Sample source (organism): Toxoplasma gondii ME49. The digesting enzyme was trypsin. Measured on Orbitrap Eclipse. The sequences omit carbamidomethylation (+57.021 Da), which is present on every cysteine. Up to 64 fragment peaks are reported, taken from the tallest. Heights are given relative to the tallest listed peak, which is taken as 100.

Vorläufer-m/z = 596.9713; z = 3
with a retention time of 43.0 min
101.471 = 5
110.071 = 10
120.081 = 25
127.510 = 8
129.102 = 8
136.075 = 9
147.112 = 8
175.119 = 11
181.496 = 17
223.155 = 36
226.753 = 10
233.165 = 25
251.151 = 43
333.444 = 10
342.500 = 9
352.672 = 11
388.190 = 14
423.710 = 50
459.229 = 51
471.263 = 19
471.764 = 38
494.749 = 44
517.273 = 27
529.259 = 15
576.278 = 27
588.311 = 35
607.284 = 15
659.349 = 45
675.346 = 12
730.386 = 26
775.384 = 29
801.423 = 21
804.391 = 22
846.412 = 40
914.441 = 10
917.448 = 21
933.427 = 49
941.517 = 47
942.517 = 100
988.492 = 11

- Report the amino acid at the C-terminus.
  R = arginine.

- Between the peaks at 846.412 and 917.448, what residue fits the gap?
  The gap comes to 71.036. The residue that fits is alanine (A), residue mass 71.037.

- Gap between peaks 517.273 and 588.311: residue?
  Spacing 71.038 -> alanine (A), residue mass 71.037.

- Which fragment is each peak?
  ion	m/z
imm(Y)	136.075
y1	175.119
b6^2	352.672
b7^2	388.190
b8^2	423.710
b9^2	459.229
b10^2	494.749
y5	517.273
y6	588.311
b5	607.284
y7	659.349
y8	730.386
y9	801.423
b8	846.412
b9	917.448
b10	988.492

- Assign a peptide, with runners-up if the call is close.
  #1 REGYTPAAAAAAAASASPR - secure, 99%
Likely interfering peptide: LFEEVANESR/2 at m/z 597.29, with y5 576.278, y6 675.346, y7 804.391, y8 933.427